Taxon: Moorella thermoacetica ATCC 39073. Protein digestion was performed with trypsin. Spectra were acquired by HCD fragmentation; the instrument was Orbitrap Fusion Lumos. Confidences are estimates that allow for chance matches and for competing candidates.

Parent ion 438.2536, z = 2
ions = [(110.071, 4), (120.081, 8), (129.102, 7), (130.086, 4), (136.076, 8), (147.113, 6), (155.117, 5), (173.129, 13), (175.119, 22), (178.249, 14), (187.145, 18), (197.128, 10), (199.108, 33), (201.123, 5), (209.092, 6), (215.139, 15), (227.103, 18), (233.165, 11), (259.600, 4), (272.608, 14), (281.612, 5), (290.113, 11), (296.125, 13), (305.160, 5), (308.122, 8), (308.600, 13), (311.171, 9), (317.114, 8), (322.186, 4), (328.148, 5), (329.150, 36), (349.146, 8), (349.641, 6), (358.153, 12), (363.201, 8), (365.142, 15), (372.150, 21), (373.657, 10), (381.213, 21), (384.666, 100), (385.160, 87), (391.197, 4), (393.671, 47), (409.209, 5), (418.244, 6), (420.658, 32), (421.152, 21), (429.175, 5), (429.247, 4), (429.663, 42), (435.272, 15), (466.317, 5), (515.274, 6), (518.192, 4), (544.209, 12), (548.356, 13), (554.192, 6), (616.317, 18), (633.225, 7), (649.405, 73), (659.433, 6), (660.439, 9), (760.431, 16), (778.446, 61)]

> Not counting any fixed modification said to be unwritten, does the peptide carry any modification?
Nope.

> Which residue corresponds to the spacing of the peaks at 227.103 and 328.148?
Observed 101.045, residue mass 101.048, matched to threonine (T).

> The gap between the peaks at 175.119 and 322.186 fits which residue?
The step is 147.067; phenylalanine (F) has residue mass 147.068 and matches it.

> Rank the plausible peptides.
{"PETILFR": 0.99}

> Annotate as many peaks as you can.
ion	m/z
immonium F	120.081
y1+	175.119
a2+	199.108
b2-H2O+	209.092
b2+	227.103
y2-NH3+	305.160
y2+	322.186
b3+	328.148
y6-NH3++	381.213
y3-NH3+	418.244
prec-H2O++	429.247
y3+	435.272
y4+	548.356
y5+	649.405
y6-H2O+	760.431
y6+	778.446

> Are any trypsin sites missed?
The peptide contains none.

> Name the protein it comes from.
3-isopropylmalate dehydratase large subunit (leuC, Q2RG98), residues 158 to 164; the same sequence is also encoded elsewhere (other genes: 1).